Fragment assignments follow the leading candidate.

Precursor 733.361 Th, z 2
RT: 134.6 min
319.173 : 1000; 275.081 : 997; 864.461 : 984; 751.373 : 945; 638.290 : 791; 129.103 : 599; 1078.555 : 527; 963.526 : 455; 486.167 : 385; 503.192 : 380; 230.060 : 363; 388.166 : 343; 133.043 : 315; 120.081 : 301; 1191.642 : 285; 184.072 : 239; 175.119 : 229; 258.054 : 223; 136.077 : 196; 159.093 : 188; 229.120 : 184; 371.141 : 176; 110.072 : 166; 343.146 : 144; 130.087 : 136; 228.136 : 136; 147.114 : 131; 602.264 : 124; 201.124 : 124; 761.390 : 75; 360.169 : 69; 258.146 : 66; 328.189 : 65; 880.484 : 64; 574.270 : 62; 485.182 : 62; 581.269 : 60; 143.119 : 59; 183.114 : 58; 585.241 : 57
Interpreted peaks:
* 120.08 = imm F
* 133.04 = a1
* 175.12 = y1
* 201.12 = internal LD-CO
* 228.14 = internal NL
* 229.12 = internal LD
* 258.05 = b2-NH3
* 275.08 = b2
* 319.17 = y3
* 328.19 = internal LDV
* 360.17 = a3
* 371.14 = b3-NH3
* 388.17 = b3
* 485.18 = b4-H2O
* 486.17 = b4-NH3
* 503.19 = b4
* 574.27 = a5
* 581.27 = y5
* 585.24 = b5-NH3
* 602.26 = b5
* 638.29 = y6
* 751.37 = y7
* 864.46 = y8
* 963.53 = y9
* 1078.56 = y10
* 1191.64 = y11
Plausible peptides:
#1 C(+57.02)NLDVILGFDGSR	near certain, 99%
Modified residues: carbamidomethylation on C1 | Monoisotopic mass: 1464.7031 Da | Matched intensity: 79% | Backbone bonds with an ion: 9 of 12 | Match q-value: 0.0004 | Protein match: Collagen alpha-3(VI) chain (COL6A3, P12111) | Position in protein: 1835-1847 | Peptide ends: one end was not made by the enzyme | Residues whose order the peaks leave open: C1-N2, F9-D10, G11-S12

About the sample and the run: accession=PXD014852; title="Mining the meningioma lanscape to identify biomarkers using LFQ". organism=Homo sapiens. Experimental condition: material: brain tumor tissue; clinical group: meningioma. Proteolytic enzyme: trypsin. Instrument and fragmentation method: Q Exactive, HCD.